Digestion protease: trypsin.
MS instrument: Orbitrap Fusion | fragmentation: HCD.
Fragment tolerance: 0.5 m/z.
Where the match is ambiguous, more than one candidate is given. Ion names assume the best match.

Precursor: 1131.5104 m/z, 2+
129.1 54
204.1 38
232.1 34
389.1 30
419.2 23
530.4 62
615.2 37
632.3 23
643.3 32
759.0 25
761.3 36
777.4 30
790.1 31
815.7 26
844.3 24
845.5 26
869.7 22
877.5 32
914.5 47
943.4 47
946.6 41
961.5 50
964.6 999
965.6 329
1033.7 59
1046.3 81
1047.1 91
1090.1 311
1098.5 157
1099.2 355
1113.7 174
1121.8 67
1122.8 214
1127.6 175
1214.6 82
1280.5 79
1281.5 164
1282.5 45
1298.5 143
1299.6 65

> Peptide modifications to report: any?
Yes, it bears dioxidation on C11.

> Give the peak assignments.
530.4	y5
643.3	y6
877.5	y8
964.6	y9
1214.6	y11
389.1	b3
632.3	b5
761.3	b6
961.5	b8
1298.5	b11
946.6	y9-H2O
615.2	b5-NH3
844.3	b7-H2O
943.4	b8-H2O
1280.5	b11-H2O
1281.5	b11-NH3
1122.8	precursor-H2O 2+
965.6	y9 iso1
1282.5	b11-NH3 iso1
1299.6	b11 iso1

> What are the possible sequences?
#1 QMEKDETVSDC(diox)SPHIANIGR, 90%

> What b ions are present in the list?
b3, b5, b6, b8 and b11.